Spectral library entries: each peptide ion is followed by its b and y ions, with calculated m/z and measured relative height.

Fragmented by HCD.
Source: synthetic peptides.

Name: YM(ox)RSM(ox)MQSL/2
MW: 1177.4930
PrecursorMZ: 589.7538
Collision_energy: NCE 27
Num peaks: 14
132.102 30 y1+
219.134 93 y2+
347.193 12 y3+
351.141 25 b5++
416.661 19 b6++
467.207 15 b3+
480.690 67 b7++
524.206 62 b8++
554.239 10 b4+
701.275 54 b5+
832.315 92 b6+
868.402 22 y7+
960.374 100 b7+
1047.406 21 b8+

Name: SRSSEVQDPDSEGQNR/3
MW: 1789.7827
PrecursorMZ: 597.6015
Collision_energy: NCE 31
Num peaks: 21
175.119 12 y1+
244.140 5 b2+
274.127 3 b5++
289.162 6 y2+
323.661 6 b6++
403.175 4 y7++
418.204 3 b4+
445.204 6 b8++
451.702 63 y8++
474.242 56 y4+
509.215 4 y9++
547.247 100 b5+
603.284 21 y5+
646.315 67 b6+
690.317 69 y6+
774.374 32 b7+
805.344 42 y7+
889.401 90 b8+
902.396 93 y8+
1017.423 25 y9+
1101.481 4 b10+

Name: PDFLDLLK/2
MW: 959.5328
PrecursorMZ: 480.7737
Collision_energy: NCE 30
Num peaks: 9
147.113 57 y1+
213.087 54 b2+
260.197 17 y2+
373.281 19 y3+
488.308 14 y4+
588.266 31 b5+
601.392 25 y5+
748.460 82 y6+
863.487 100 y7+

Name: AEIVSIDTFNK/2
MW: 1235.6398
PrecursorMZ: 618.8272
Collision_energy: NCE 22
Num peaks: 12
147.113 23 y1+
201.087 55 b2+
261.156 9 y2+
314.171 67 b3+
413.239 31 b4+
500.271 9 b5+
518.787 26 y9++
624.299 20 y5+
737.383 22 y6+
824.415 100 y7+
923.483 62 y8+
1036.567 31 y9+

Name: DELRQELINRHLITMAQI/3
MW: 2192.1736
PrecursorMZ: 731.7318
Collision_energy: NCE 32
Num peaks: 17
132.102 36 y1+
245.077 5 b2+
260.160 21 y2+
331.198 8 y3+
358.161 4 b3+
514.262 3 b4+
634.341 18 b10++
702.871 71 b11++
759.413 72 b12++
771.363 15 b6+
815.955 61 b13++
866.479 80 b14++
884.447 6 b7+
918.517 57 y15++
931.999 66 b15++
967.517 100 b16++
1031.547 39 b17++

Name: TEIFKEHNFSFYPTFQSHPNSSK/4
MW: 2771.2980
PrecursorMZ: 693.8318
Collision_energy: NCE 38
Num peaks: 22
147.113 25 y1+
231.098 100 b2+
234.145 7 y2+
321.177 15 y3+
344.182 16 b3+
435.220 7 y4+
500.248 13 b8++
516.249 9 y9++
532.273 94 y5+
566.773 9 y10++
615.299 34 y11++
617.299 7 b10++
669.331 11 y6+
690.833 5 b11++
696.831 8 y12++
748.388 5 b6+
756.363 22 y7+
884.422 13 y8+
885.446 7 b7+
1031.490 17 y9+
1132.538 17 y10+
1229.591 26 y11+

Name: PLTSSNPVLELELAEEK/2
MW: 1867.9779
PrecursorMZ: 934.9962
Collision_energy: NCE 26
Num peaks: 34
147.113 4 y1+
211.144 21 b2+
276.155 9 y2+
312.192 19 b3+
399.224 10 b4+
405.198 9 y3+
476.235 13 y4+
486.256 10 b5+
589.319 12 y5+
600.299 37 b6+
635.350 4 y11++
697.352 5 b7+
718.362 10 y6+
779.404 4 y14++
796.420 9 b8+
829.928 13 y15++
831.446 16 y7+
886.470 4 y16++
909.504 10 b9+
960.488 22 y8+
1038.547 8 b10+
1073.573 19 y9+
1151.631 4 b11+
1172.641 5 y10+
1269.694 100 y11+
1280.673 6 b12+
1383.737 18 y12+
1393.757 3 b13+
1464.794 2 b14+
1470.769 10 y13+
1557.801 10 y14+
1593.837 2 b15+
1658.848 12 y15+
1722.880 1 b16+

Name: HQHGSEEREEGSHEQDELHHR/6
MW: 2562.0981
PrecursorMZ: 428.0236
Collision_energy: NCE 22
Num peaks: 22
156.593 21 y2++
175.119 56 y1+
202.095 69 b3++
225.122 28 y3++
230.606 14 b4++
281.664 100 y4++
312.178 80 y2+
338.644 35 b6++
346.185 13 y5++
355.169 19 y8+++
400.855 22 y9+++
403.699 41 y6++
426.182 18 b11+++
448.873 31 y11+++
467.728 18 y7++
491.887 25 y12+++
500.879 33 b13+++
532.249 50 y8++
624.921 32 b16+++
667.935 65 b17+++
682.285 21 b12++
705.630 19 b18+++

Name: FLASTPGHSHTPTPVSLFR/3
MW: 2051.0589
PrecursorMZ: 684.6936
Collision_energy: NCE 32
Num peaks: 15
175.119 8 y1+
261.160 48 b2+
332.197 5 b3+
359.716 7 y6++
689.865 6 y12++
716.354 7 b14++
718.425 20 y6+
766.902 100 y14++
817.426 20 y15++
860.942 31 y16++
896.460 97 y17++
916.525 75 y8+
1017.573 6 y9+
1154.632 19 y10+
1241.664 21 y11+